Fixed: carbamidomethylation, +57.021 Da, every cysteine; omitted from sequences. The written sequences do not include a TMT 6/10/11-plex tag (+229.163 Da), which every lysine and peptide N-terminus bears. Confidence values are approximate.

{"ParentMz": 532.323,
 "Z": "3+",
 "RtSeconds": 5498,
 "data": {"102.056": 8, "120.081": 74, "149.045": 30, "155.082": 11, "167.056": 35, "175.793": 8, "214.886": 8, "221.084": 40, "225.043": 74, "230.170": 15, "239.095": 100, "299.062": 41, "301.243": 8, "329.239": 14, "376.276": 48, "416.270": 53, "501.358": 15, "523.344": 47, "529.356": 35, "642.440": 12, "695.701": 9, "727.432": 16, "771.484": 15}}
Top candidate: VSIIEPGFFK - 99%
Formula: C72[13C]8H125N13[15N]2O18 | Theoretical neutral mass: 1593.9536 Da | Bonds covered: 8 of 9 | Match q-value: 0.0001 | Source protein: Retinol dehydrogenase 1 (rdh1, A0A286Y8B5) | Protein positions: 211-220 | Protein's organism: Danio rerio | Measured neutral mass: 1593.947 Da | Order not shown by the fragments: G7-F8
Ion assignments:
- 376.276: y1 +K
- 523.344: y2 +F
- 727.432: y4 +GF
- 329.239: b1 +V
- 416.270: b2 +S
- 529.356: b3 +I
- 642.440: b4 +I
- 771.484: b5 +E
- 301.243: a1
- 501.358: a3
- 155.082: PG internal
- 102.056: imm(E)
- 120.081: imm(F)
- 230.170: cleaved tag

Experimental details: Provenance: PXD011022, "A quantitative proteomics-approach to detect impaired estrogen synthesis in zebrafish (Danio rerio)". The sample under study is from Danio rerio. Conditions of this sample: material: liver; time: 21 days exposure. The protease here was trypsin. Data acquired on Q Exactive.